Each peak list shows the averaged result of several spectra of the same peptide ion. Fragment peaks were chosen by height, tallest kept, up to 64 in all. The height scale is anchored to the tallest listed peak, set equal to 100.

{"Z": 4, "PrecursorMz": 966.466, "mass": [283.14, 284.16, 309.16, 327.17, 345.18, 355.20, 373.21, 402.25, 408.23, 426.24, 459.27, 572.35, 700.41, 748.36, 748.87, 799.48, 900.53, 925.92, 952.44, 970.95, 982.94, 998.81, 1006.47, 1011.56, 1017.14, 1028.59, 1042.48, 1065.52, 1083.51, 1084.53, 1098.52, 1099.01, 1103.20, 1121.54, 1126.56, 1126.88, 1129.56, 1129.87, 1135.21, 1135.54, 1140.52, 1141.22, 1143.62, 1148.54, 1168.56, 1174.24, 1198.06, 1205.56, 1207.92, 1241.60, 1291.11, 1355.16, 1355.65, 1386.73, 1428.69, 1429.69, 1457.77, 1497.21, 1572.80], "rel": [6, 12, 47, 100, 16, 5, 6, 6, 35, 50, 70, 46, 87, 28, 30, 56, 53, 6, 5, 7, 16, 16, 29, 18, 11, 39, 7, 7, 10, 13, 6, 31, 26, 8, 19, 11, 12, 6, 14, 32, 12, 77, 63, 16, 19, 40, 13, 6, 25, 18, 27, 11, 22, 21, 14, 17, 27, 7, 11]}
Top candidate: PTTVN(deam)GGTVH(ph)FKGEVVNAAC(cam)AVDAGSVDQTVQLGQVR (75%) or PTTVNGGTVH(ph)FKGEVVN(deam)AAC(cam)AVDAGSVDQTVQLGQVR (15%)
Fragment assignments, assuming the first:
402.25	y3
459.27	y4
572.35	y5
700.41	y6
799.48	y7
900.53	y8
1028.59	y9
1143.62	y10
1386.73	y13
1457.77	y14
1572.80	y15
1129.56	y22(2+)
1135.54	b33(3+)
1011.56	y9-NH3

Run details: Biological source: Escherichia coli. Ions fragmented via HCD.